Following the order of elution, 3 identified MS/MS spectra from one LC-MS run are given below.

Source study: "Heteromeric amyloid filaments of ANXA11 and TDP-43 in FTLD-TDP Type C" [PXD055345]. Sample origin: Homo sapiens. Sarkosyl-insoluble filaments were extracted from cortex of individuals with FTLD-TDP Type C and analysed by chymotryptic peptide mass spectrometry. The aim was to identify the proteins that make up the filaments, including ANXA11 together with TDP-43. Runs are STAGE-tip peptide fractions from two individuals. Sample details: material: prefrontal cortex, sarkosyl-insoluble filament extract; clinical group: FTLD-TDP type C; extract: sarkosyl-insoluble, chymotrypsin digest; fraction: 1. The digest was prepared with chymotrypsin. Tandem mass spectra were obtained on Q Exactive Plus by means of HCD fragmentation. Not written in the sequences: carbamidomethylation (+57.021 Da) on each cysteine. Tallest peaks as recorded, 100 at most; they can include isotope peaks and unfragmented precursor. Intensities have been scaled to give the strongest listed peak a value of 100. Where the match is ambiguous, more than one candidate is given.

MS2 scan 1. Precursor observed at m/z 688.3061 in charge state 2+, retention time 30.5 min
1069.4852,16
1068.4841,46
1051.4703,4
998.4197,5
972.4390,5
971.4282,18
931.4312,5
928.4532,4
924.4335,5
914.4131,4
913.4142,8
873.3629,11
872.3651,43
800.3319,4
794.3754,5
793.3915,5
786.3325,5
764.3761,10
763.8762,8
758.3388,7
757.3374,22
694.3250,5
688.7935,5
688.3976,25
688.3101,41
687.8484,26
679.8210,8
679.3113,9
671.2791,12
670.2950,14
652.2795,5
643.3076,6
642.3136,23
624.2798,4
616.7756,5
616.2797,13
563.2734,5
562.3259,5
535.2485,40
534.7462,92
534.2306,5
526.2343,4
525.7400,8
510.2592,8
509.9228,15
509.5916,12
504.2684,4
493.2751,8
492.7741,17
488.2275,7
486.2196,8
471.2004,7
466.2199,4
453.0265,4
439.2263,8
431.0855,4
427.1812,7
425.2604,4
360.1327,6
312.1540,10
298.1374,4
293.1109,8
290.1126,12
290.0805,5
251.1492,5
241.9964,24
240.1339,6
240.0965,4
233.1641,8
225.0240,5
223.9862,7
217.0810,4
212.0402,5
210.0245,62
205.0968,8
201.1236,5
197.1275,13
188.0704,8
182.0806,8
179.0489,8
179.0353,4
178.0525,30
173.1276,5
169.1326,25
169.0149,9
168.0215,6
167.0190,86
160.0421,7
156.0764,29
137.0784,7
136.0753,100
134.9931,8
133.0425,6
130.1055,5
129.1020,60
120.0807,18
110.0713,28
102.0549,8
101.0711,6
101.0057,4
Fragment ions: y1 +H at 156.0764, y3 +RI at 425.2604, y5 +GC at 642.3136, y6 +D at 757.3374, y7 +D at 872.3651, y8 +V at 971.4282, y8 2+ at 486.2196, y9 +P at 1068.4841, y9 2+ at 534.7462, y10 2+ +Y at 616.2797, y2-H2O at 251.1492, y9-H2O 2+ at 525.7400, y9-NH3 2+ at 526.2343, b3-H2O at 290.1126, int PVD at 312.1540, int PVDD at 427.1812, Imm-H at 110.0713, Imm-C(cam) at 133.0425, Imm-Y at 136.0753, Imm-Y 13C at 137.0784, y9 2+ 13C at 535.2485, y10 2+ 13C at 616.7756, y6 13C at 758.3388, y7 13C at 873.3629, y8 13C at 972.4390, y9 13C at 1069.4852
Plausible peptides:
  GSYPVDDGCRIH, probability 99%
Protein match: Tubulin-folding cofactor B (TBCB, Q99426)

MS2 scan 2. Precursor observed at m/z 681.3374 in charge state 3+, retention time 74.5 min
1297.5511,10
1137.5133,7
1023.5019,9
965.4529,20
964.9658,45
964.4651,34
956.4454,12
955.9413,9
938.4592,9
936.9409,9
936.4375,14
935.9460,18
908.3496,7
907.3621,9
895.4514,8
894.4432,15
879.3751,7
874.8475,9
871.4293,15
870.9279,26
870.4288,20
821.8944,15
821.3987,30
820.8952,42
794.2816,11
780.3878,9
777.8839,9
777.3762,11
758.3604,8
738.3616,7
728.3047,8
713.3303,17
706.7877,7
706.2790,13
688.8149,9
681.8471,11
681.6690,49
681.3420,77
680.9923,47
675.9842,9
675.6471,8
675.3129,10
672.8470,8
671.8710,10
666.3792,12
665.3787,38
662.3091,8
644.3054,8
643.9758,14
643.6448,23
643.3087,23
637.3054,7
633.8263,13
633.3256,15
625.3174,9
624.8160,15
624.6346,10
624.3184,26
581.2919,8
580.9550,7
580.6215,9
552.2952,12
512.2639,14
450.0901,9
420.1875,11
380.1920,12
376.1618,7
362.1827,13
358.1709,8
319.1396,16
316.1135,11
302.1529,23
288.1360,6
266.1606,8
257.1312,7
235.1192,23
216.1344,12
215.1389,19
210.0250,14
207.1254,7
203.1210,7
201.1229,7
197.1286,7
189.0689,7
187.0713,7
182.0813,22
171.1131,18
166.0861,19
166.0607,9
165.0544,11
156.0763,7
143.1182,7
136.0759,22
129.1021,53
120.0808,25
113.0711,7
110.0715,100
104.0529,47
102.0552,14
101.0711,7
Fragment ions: y1 +F at 166.0861, y4 +RVM at 552.2952, y5 +I at 665.3787, y7 +ND at 894.4432, y8 +E at 1023.5019, y9 +N at 1137.5133, y10 +C at 1297.5511, y11 2+ +K at 713.3303, y12 2+ +K at 777.3762, y13 2+ +S at 820.8952, y14 2+ +V at 870.4288, y14 3+ at 580.6215, y15 2+ +M at 935.9460, y16 2+ +G at 964.4651, y16 3+ at 643.3087, b2 +IG at 171.1131, b3 +M at 302.1529, b12 2+ at 688.8149, b16 2+ at 938.4592, y16-NH3 2+ at 955.9413, a2 at 143.1182, int GMV at 288.1360, Imm-E at 102.0552, Imm-M at 104.0529, Imm-F at 120.0808, y14 3+ 13C at 580.9550, y14 3+ 13C2 at 581.2919, y16 3+ 13C at 643.6448, y16 3+ 13C2 at 643.9758, y16 3+ 13C3 at 644.3054, y5 13C at 666.3792, y12 2+ 13C at 777.8839, y13 2+ 13C at 821.3987, y13 2+ 13C2 at 821.8944, y14 2+ 13C at 870.9279, y14 2+ 13C2 at 871.4293, y7 13C at 895.4514, y16-NH3 2+ 13C at 956.4454, y16 2+ 13C at 964.9658
Plausible peptides:
  IGMVSKKCNENDIRVMF isolated at M+1, probability 99%
Protein match: CUGBP Elav-like family member 2 (CELF2, O95319)

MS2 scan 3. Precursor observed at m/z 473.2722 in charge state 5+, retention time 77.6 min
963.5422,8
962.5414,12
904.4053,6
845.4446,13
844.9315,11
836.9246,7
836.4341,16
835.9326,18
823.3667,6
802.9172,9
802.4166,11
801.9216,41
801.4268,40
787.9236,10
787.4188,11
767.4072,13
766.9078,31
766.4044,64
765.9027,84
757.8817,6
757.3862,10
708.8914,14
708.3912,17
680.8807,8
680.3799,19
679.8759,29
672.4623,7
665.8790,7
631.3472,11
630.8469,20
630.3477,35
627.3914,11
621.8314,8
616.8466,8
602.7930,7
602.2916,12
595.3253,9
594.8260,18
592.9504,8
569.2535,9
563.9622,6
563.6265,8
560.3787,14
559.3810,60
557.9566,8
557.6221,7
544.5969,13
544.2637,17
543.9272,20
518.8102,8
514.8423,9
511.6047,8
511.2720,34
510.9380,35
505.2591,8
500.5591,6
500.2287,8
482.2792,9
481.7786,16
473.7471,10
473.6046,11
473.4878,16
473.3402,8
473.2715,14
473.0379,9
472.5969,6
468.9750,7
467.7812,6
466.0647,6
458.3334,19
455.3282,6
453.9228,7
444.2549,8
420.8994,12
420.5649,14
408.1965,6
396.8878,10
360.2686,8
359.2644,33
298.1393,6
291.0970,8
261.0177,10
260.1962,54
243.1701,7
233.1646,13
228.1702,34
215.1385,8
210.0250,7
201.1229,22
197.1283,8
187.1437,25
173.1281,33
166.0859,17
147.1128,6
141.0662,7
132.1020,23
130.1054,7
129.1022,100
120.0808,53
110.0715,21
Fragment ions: y1 +L at 132.1020, y2 +K at 260.1962, y3 +V at 359.2644, y4 +V at 458.3334, y5 +T at 559.3810, y6 +L at 672.4623, b6 at 627.3914, b9 +PTH at 962.5414, b9 2+ at 481.7786, b11 2+ +PE at 594.8260, b11 3+ at 396.8878, b12 2+ +A at 630.3477, b12 3+ at 420.5649, b13 2+ +V at 679.8759, b14 2+ +G at 708.3912, b15 2+ +D at 765.9027, b15 3+ at 510.9380, b16 2+ +A at 801.4268, b17 2+ +S at 844.9315, b17 3+ at 563.6265, y2-NH3 at 243.1701, b12-NH3 2+ at 621.8314, b15-NH3 2+ at 757.3862, b17-H2O 2+ at 835.9326, int SL-CO at 173.1281, int LT-CO at 187.1437, int VP at 197.1283, int SL at 201.1229, int LT at 215.1385, int VK at 228.1702, int PEA at 298.1393, int PEAVGD at 569.2535, Imm-H at 110.0715, y3 13C at 360.2686, b12 3+ 13C at 420.8994, b9 2+ 13C at 482.2792, b15 3+ 13C at 511.2720, b15 3+ 13C2 at 511.6047, b17 3+ 13C at 563.9622, b11 2+ 13C at 595.3253, b12 2+ 13C at 630.8469, b12 2+ 13C2 at 631.3472, b13 2+ 13C at 680.3799, b13 2+ 13C2 at 680.8807, b14 2+ 13C at 708.8914, b15-NH3 2+ 13C at 757.8817, b15 2+ 13C at 766.4044, b15 2+ 13C2 at 766.9078, b15 2+ 13C3 at 767.4072, b16 2+ 13C at 801.9216, b16 2+ 13C2 at 802.4166, b16 2+ 13C3 at 802.9172, b17-H2O 2+ 13C at 836.4341, b9 13C at 963.5422
Plausible peptides:
  KGRVSVPTHPEAVGDASLTVVKL isolated at M+2, probability 99%
Protein match: Versican core protein (VCAN, P13611)